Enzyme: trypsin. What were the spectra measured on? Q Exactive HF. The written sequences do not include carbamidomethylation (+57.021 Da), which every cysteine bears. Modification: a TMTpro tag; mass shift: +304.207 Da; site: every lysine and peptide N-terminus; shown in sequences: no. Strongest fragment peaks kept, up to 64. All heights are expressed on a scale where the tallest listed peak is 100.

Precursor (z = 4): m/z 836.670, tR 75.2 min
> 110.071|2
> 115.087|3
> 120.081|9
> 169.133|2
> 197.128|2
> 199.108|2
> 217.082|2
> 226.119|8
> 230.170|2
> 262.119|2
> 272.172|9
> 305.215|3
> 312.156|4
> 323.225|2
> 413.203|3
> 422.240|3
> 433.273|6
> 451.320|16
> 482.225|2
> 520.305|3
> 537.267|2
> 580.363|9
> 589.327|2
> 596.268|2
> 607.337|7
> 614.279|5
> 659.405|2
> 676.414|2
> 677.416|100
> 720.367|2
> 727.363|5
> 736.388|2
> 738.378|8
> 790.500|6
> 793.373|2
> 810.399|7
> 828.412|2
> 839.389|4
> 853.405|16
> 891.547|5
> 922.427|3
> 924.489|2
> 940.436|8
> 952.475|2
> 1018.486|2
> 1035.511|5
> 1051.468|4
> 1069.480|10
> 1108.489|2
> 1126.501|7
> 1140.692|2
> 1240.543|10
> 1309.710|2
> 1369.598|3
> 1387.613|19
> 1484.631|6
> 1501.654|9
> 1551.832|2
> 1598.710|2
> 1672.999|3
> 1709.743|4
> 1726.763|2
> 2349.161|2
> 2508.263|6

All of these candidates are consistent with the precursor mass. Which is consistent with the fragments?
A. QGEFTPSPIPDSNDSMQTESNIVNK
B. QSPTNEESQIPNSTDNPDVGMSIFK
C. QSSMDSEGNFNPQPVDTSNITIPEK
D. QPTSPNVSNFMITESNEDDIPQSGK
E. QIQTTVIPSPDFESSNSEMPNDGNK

QSSMDSEGNFNPQPVDTSNITIPEK, candidate C. Ion matches (b and y): 3 for A, 3 for B, 18 for C, 2 for D and 2 for E.

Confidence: high, 99%
Interpreted peaks: [(451.320, "y1"), (580.363, "y2"), (677.416, "y3"), (790.500, "y4"), (891.547, "y5"), (433.273, "b1"), (520.305, "b2"), (607.337, "b3"), (738.378, "b4"), (853.405, "b5"), (940.436, "b6"), (1069.480, "b7"), (1126.501, "b8"), (1240.543, "b9"), (1387.613, "b10"), (1501.654, "b11"), (1598.710, "b12"), (1726.763, "b13"), (659.405, "y3-H2O"), (589.327, "b3-H2O"), (720.367, "b4-H2O"), (922.427, "b6-H2O"), (1051.468, "b7-H2O"), (1108.489, "b8-H2O"), (1369.598, "b10-H2O"), (1484.631, "b11-NH3"), (1709.743, "b13-NH3"), (169.133, "int(PV-CO)"), (197.128, "int(PV)"), (217.082, "int(SE)"), (226.119, "int(PQ)"), (262.119, "int(NF)"), (312.156, "int(PVD)"), (413.203, "int(PVDT)"), (422.240, "int(PQPV)"), (537.267, "int(PQPVD)"), (614.279, "int(PVDTSN)"), (120.081, "immonium F"), (305.215, "whole tag")]